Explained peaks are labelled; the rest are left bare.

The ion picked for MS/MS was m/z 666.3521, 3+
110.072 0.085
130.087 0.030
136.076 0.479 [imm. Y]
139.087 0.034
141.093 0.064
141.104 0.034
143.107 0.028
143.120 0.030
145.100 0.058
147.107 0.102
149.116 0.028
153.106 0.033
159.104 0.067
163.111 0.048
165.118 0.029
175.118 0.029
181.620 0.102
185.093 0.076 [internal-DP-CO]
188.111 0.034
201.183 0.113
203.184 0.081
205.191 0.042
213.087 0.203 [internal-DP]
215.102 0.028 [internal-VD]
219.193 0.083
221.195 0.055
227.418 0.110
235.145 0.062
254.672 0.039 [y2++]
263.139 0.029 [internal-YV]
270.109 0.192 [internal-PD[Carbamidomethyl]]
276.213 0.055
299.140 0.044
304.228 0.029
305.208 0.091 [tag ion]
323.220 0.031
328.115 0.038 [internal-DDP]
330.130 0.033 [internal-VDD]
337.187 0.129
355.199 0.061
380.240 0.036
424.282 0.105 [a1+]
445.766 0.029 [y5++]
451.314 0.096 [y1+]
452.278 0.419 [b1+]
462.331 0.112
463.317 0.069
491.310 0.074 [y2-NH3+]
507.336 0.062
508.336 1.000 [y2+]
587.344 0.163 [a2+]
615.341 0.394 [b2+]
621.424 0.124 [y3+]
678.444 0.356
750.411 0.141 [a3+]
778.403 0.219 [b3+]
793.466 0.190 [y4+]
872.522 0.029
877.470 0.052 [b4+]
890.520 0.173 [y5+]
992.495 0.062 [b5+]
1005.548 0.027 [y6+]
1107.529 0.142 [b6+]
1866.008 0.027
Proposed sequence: [iTRAQ8plex]-FYYVDDPD[Carbamidomethyl]LGK[iTRAQ8plex] - very weak, 30%; else [iTRAQ8plex]-FYYVDDPD[Carbamidomethyl]GLK[iTRAQ8plex] - very weak, 20%; else none of these - weak, 50%
The peaks leave doubt about the order of one residue pair.

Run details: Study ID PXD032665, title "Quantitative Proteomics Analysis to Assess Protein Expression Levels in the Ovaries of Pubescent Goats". The sample was prepared from Capra hircus. Conditions of this sample: strain: Anhui white goat; material: ovary; itraq mix: prepubertal and pubertal ovaries. The protease used was trypsin. The instrument in this experiment was Q Exactive HF.